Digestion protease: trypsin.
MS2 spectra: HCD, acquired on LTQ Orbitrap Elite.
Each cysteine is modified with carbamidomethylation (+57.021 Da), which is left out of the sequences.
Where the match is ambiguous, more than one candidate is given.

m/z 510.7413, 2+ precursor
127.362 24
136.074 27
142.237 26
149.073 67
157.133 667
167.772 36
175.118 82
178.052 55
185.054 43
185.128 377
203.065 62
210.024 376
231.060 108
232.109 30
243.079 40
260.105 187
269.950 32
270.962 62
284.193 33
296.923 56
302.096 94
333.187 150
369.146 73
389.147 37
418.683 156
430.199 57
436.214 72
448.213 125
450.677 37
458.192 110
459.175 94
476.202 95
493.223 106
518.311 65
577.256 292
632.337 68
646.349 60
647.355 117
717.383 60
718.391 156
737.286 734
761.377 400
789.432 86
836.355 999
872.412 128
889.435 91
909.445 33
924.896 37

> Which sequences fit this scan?
AIVCEDGTR (near certain)

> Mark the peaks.
836.355 [y7], 737.286 [y6], 157.133 [a2], 185.128 [b2], 577.256 [y5], 260.105 [VC internal], 418.683 [y7²⁺], 333.187 [y3], 448.213 [y4], 302.096 [EDG internal], 175.118 [y1], 369.146 [y6²⁺], 430.199 [y4-H2O], 389.147 [VCE internal], 284.193 [b3], 232.109 [VC-CO internal]

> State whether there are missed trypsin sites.
No.

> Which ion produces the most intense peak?
The ion y7 gives the peak at m/z 836.355; it corresponds to the last 7 residues (VCEDGTR), charge 1+.